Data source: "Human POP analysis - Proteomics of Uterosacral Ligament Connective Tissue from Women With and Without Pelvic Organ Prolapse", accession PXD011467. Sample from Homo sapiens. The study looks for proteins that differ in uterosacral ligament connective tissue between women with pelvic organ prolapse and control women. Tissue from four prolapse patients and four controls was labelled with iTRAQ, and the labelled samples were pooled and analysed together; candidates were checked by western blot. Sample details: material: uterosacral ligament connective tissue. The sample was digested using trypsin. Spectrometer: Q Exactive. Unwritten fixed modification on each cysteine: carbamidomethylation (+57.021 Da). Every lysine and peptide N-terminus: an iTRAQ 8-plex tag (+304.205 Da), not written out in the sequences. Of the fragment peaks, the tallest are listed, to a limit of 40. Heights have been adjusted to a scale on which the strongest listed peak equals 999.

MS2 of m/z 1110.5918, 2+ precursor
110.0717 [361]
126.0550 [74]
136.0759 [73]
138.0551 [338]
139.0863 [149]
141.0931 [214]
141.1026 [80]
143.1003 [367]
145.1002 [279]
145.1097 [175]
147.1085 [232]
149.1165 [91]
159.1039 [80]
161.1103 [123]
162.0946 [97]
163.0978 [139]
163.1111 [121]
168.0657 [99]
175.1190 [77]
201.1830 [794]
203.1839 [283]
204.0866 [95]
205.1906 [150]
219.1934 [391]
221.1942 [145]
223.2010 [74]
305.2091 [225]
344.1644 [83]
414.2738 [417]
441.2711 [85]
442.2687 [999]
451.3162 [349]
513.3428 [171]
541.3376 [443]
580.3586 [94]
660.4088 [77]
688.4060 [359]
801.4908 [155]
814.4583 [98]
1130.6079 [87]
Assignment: HVFIVDDFESFEK
Estimated probability: 99%
Modified residues: only the fixed ones | Monoisotopic mass: 2219.1724 Da | Intensity explained: 44% | Bond coverage: 8 of 12 | From protein: Collagen alpha-1(XII) chain (COL12A1, Q99715) | Residues: 2479-2491 | Protein's organism: Homo sapiens | Neutral mass: 2219.169 Da | Order not shown by the fragments: V5-D7, F8-E9, S10-F11
Identified fragments: {"110.0717": "Imm-H", "305.2091": "whole tag", "414.2738": "a1", "442.2687": "b1", "451.3162": "y1", "513.3428": "a2", "541.3376": "b2", "580.3586": "y2", "660.4088": "a3", "688.4060": "b3", "801.4908": "b4", "814.4583": "y4", "1130.6079": "b7"}